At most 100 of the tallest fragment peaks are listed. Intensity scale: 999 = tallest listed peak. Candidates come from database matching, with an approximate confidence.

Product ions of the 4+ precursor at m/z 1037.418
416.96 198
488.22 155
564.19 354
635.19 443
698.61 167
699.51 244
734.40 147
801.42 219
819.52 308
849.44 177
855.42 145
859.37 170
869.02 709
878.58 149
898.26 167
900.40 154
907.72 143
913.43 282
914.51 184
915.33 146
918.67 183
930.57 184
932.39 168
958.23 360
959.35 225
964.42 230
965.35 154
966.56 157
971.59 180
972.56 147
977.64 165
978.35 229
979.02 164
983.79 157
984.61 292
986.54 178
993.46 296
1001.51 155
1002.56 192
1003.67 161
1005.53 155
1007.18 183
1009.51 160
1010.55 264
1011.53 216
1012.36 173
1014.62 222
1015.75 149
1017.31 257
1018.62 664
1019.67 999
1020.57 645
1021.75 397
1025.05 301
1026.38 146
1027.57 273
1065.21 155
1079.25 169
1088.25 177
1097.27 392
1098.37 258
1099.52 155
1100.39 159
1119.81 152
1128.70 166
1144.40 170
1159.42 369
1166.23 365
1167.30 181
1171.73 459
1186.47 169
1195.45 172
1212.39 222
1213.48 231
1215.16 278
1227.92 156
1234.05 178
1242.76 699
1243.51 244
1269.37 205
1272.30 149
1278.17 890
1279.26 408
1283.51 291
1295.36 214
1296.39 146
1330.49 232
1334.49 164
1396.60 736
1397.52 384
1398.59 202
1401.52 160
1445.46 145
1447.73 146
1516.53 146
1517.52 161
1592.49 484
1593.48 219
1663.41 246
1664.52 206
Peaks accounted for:
y5+: 564.19
y6+: 635.19
b8+: 855.42
y9+: 964.42
y9+ isotope: 965.35
y10+: 1079.25
b22++: 1128.70
y11+: 1166.23
y11+ isotope: 1167.30
b23++: 1186.47
b11+: 1212.39
b24++: 1242.76
b25++: 1278.17
b12+: 1283.51
y12+: 1295.36
y12+ isotope: 1296.39
b13+: 1396.60
b13+ isotope: 1397.52
y15+: 1592.49
y15+ isotope: 1593.48
y16+: 1663.41
y16+ isotope: 1664.52
Best match: VAEPVDDEELDAIDGSVAEGDEDIAPEAESDDDVADDADE [very likely]
Elemental formula: C167H252N40O83; Measured neutral mass: 4145.643 Da

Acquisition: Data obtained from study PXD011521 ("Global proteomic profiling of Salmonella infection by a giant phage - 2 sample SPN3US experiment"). The digest was prepared with trypsin. Recorded on LTQ Orbitrap Velos. MS2 resolution: low (0.5 m/z tolerance).